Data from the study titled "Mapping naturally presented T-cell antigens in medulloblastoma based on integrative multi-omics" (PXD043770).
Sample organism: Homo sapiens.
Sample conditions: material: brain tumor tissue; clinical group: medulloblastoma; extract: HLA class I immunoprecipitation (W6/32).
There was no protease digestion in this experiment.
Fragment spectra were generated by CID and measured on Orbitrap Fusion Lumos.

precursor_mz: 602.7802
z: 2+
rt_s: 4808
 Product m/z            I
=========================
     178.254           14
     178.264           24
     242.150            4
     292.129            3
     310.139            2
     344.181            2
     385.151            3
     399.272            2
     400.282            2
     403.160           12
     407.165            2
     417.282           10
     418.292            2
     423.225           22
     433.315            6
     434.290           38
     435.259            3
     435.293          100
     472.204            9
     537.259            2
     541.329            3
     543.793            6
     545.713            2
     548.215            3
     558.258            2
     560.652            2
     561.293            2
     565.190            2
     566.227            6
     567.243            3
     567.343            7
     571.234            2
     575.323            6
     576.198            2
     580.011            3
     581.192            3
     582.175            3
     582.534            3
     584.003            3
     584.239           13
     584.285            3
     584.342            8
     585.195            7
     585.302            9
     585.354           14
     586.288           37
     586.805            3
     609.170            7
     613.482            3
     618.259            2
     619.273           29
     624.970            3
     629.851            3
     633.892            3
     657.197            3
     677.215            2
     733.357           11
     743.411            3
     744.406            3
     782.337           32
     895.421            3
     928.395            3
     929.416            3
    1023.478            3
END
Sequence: DEQVFYIQY 99%
PTMs: none
Molecular formula: C57H77N11O18
Precursor error: +0.9 ppm
Intensity explained: 28%
Backbone bonds with an ion: 5 of 8
Taxon: Homo sapiens
Order taken from the database: D1-V4
What each peak is: 292.129 [y2-H2O] | 310.139 [y2] | 423.225 [y3] | 472.204 [b4] | 586.288 [y4] | 619.273 [b5] | 733.357 [y5] | 782.337 [b6] | 895.421 [b7] | 1023.478 [b8]